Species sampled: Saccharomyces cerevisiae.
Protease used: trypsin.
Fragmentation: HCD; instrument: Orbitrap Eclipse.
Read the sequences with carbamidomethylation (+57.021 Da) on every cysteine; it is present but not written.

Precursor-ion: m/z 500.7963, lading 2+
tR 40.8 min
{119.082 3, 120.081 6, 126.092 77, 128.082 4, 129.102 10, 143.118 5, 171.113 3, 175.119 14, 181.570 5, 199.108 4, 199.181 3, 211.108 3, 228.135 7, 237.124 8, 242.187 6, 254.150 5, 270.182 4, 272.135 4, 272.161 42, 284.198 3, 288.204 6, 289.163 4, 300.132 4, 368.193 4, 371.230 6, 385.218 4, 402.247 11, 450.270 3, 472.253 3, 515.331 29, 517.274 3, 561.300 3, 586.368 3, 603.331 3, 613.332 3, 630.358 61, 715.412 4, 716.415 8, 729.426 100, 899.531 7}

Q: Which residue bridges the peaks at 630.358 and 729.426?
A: The match is valine (V): gap 99.068, residue mass 99.068.

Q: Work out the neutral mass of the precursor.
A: 999.578 Da, where the mass equals 2 times (m/z − 1.00728).

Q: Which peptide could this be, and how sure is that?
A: TK(ac)VDILNR
Est. probability: 99%

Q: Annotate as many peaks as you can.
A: 126.092: imm. K(ac)-17; 143.118: imm. K(ac); 175.119: y1; 228.135: int(LN); 242.187: int(K(ac)V-28); 254.150: b2-18; 270.182: int(K(ac)V); 272.135: y2-17; 272.161: b2; 289.163: y2; 371.230: b3; 385.218: y3-17; 402.247: y3; 450.270: y7(2+); 515.331: y4; 613.332: y5-17; 630.358: y5; 729.426: y6; 899.531: y7